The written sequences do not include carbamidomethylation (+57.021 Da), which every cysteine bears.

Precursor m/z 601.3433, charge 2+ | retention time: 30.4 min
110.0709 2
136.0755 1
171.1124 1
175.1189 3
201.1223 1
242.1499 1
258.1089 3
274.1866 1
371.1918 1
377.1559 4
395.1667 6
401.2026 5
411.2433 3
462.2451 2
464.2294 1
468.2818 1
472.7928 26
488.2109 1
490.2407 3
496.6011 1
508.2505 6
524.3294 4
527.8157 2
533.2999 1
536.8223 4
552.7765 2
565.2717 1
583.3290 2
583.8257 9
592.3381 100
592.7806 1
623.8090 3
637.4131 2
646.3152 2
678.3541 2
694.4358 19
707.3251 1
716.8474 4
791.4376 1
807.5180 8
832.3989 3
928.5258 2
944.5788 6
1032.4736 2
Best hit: EQHLGLLHVR, confident
Mods: none
Chemical formula: C53H88N18O14
Monoisotopic mass: 1200.6727 Da
Share of listed intensity explained: 81%
Observed mass: 1200.672 Da
Order not fixed by the main ion series: none
Assignments: Imm-H 110.0709, internal LG 171.1124, y1+ 175.1189, b2+ 258.1089, y2+ 274.1866, b3-H2O+ 377.1559, b3+ 395.1667, y3+ 411.2433, y8++ 472.7928, b4-H2O+ 490.2407, b4+ 508.2505, y4+ 524.3294, y9++ 536.8223, b5+ 565.2717, precursor-H2O++ 592.3381, y5+ 637.4131, b6+ 678.3541, y6+ 694.4358, b7+ 791.4376, y7+ 807.5180, y8+ 944.5788

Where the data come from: Sample conditions: run type: standard. Fragmentation technique: HCD. The peptides are synthetic standards.